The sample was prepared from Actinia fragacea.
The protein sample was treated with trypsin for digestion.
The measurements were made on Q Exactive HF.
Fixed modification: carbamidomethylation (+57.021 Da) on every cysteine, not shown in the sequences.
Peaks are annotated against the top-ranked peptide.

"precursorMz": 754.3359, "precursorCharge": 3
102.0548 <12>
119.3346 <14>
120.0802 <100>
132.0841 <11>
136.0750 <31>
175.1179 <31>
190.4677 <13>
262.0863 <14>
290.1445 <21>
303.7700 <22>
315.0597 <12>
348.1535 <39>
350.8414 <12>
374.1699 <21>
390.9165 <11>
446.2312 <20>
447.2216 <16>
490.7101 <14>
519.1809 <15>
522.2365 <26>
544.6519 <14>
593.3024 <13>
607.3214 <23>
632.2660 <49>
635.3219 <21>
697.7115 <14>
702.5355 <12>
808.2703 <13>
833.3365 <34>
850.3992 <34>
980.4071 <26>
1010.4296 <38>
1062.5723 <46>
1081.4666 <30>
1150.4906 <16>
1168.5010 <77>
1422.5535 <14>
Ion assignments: [(102.0548, "E immonium"), (120.0802, "F immonium"), (175.1179, "y1"), (290.1445, "y2"), (446.2312, "y4"), (519.1809, "b4"), (593.3024, "y5"), (632.2660, "b5"), (833.3365, "b7"), (850.3992, "y7"), (980.4071, "b8"), (1010.4296, "y8"), (1081.4666, "y9"), (1150.4906, "y10-H2O"), (1168.5010, "y10")]
Potential peptides:
- M[+15.9949]QENISNFLSACEQFGVDR (confident)
Mods: oxidation on M1; Monoisotopic mass: 2259.9889 Da; Mass error: -1.3 ppm; Matched intensity: 56%; Backbone bonds with an ion: 12 of 18; Precursor neutral mass: 2259.986 Da; Cleavage: one end was not made by the enzyme; Order not shown by the fragments: M1-N4, S6-N7, E13-Q14, G16-V17